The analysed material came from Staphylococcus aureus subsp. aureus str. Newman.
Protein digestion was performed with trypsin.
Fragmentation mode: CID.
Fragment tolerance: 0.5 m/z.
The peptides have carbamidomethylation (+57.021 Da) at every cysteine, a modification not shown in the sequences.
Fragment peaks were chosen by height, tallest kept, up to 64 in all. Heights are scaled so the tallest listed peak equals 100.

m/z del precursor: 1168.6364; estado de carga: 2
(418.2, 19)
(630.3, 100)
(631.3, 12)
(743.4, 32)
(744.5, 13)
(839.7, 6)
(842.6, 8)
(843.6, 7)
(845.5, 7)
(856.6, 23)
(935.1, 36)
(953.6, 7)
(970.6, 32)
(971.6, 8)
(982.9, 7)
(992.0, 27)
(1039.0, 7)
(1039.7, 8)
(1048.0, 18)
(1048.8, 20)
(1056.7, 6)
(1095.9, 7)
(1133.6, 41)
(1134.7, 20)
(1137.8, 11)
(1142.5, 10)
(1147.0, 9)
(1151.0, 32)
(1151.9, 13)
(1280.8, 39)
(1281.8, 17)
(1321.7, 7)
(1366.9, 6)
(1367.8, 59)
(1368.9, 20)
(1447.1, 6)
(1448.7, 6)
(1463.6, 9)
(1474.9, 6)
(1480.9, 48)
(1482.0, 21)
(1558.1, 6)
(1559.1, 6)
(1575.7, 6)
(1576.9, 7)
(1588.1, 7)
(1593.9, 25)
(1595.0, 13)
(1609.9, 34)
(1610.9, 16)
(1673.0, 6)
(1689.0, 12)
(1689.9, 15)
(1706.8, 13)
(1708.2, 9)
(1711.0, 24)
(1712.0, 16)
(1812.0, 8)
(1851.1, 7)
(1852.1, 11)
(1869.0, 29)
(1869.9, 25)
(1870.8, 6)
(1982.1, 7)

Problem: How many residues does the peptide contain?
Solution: A total of 20 residues.

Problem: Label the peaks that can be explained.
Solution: y3 +KDR (418.2), y5 +PD (630.3), y6 +L (743.4), y8 +NL (970.6), y9 +Y (1133.6), y10 +F (1280.8), y11 +S (1367.8), y12 +L (1480.9), y13 +E (1609.9), y14 +T (1711.0), y15 +T (1812.0), y16 +G (1869.0), y16++ (935.1), y17 +L (1982.1), y17++ (992.0), y18++ +L (1048.0), b10 (1056.7), b12 +FY (1366.9), b14 +NL (1593.9), y8-NH3 (953.6), y16-H2O (1851.1), b10-NH3 (1039.7), b14-NH3 (1576.9), b15-H2O (1689.0), b15-NH3 (1689.9), y7 or b8 (856.6), y5 13C (631.3), y6 13C (744.5), y8 13C (971.6), y9 13C (1134.7), y10 13C (1281.8), y11 13C (1368.9), y12 13C (1482.0), b14 13C (1595.0), y13 13C (1610.9), y14 13C (1712.0), y16 13C (1869.9)

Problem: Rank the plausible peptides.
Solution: IQLLGTTELSFYNLLPDKDR
Estimated probability: 90%

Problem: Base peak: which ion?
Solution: m/z 630.3, ion y5, the last 5 residues (PDKDR), charge 1+.